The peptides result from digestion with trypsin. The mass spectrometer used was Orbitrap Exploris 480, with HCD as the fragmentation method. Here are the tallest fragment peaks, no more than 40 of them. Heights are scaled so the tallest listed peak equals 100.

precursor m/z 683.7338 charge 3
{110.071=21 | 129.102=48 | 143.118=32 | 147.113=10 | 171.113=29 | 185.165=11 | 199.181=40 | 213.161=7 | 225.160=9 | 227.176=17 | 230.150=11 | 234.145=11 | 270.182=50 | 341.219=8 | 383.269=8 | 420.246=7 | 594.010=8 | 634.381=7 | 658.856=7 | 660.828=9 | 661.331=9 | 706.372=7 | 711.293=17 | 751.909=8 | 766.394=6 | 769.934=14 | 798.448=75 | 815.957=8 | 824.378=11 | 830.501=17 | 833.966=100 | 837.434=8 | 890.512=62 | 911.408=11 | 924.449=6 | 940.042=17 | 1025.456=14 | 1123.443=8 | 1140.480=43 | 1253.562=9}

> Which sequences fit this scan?
GIVLAGGSGTRLHPVTLSVSK (firm, 99%)

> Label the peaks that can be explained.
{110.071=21 H immonium | 129.102=48 y1-H2O | 143.118=32 a2 | 147.113=10 y1 | 171.113=29 b2 | 185.165=11 internal-IV-CO | 199.181=40 none | 213.161=7 internal-IV | 225.160=9 none | 227.176=17 none | 230.150=11 none | 234.145=11 y2 | 270.182=50 b3 | 341.219=8 internal-VLAG | 383.269=8 b4 | 420.246=7 y4 | 594.010=8 y18 3+ | 634.381=7 y6 | 658.856=7 none | 660.828=9 none | 661.331=9 none | 706.372=7 none | 711.293=17 none | 751.909=8 none | 766.394=6 none | 769.934=14 y15 2+ | 798.448=75 y16 2+ | 815.957=8 none | 824.378=11 none | 830.501=17 y8 | 833.966=100 y17 2+ | 837.434=8 none | 890.512=62 y18 2+ | 911.408=11 none | 924.449=6 none | 940.042=17 y19 2+ | 1025.456=14 none | 1123.443=8 none | 1140.480=43 none | 1253.562=9 none}
Looks chimeric with: ILDNSIEDYER, charge 2, m/z 683.83; its peaks: b2 227.176, y5 711.293, y6 824.378, y7 911.408, y8 1025.456, y9 1140.480, y10 1253.562